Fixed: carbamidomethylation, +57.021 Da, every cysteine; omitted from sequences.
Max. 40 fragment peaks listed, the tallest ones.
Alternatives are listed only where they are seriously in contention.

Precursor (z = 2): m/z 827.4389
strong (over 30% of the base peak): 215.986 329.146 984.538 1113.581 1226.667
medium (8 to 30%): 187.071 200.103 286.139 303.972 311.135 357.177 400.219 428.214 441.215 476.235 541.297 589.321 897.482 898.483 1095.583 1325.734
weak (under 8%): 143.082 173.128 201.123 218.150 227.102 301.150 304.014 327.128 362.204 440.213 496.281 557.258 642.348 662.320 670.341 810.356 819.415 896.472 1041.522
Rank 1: AAGEVIEPANLLAEEK
Chance of being right: 99%
Other contenders: none close
Modifications: none | Calculated mass: 1652.8621 Da | Mass error: +0.7 ppm | Bonds covered: 8 of 15 | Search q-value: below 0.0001 | Taxon: Bos taurus | Precursor neutral mass: 1652.863 Da | Residues whose order the peaks leave open: P8-L11, A13-K16
Peak assignments:
* 143.082 = b2
* 187.071 = int GE
* 200.103 = b3
* 227.102 = int EP
* 286.139 = int GEV
* 301.150 = a4
* 311.135 = b4-H2O
* 329.146 = b4
* 357.177 = int AGEV
* 400.219 = a5
* 428.214 = b5
* 476.235 = y4
* 541.297 = b6
* 589.321 = y5
* 642.348 = a7
* 670.341 = b7
* 984.538 = y9
* 1113.581 = y10
* 1226.667 = y11
* 1325.734 = y12

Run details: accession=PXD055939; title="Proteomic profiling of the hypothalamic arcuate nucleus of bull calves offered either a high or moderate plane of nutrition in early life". Species of origin: Bos taurus. Tissue homogenised with beads, protein extracted and digested with the PreOmics iST kit; peptides in 3% acetonitrile/0.1% formic acid analysed by label-free nanoLC-MS/MS on an M-Class UPLC coupled to a Q Exactive HF-X; MaxQuant/Andromeda search. Sample details: material: hypothalamic arcuate nucleus. Peptides were generated by digestion with trypsin. Method used for fragmentation: HCD.